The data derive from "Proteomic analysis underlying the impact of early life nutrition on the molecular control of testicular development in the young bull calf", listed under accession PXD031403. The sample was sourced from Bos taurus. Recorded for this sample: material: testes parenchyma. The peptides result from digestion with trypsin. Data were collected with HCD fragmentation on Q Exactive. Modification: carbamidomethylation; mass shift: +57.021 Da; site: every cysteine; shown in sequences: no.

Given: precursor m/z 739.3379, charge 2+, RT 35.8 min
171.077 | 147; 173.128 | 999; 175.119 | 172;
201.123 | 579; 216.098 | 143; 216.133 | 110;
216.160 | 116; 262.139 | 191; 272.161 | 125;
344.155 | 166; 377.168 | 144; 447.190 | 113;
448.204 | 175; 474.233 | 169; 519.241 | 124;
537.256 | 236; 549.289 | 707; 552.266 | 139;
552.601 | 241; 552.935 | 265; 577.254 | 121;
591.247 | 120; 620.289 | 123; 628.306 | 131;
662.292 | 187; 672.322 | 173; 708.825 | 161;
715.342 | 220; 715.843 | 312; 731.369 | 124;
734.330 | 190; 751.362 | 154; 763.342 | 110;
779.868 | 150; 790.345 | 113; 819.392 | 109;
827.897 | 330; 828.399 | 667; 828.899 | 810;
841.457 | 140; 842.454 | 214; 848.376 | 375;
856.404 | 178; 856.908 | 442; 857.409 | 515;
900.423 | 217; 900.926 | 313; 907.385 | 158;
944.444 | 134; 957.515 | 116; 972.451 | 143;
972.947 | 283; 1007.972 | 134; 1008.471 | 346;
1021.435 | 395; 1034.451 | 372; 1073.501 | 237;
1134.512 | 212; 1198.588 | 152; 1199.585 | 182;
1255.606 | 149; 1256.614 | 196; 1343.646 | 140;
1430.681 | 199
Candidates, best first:
#1 NTQINGSWGSEER, high
Formula: C60H92N20O24
Backbone bonds with an ion: 8 of 12
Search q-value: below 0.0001
From protein: Galectin-9 (LGALS9, Q3MHZ8)
Position in protein: 280-292
Organism: Bos taurus
Precursor neutral mass: 1476.661 Da
Residues the ladder does not order: N1-T2, G9-E12
What each peak is: y1 (175.12); b2 (216.10); b3 (344.16); y5 (577.25); b6 (628.31); b7 (715.34); y6 (763.34); y8 (907.39); y9 (1021.44); y10 (1134.51)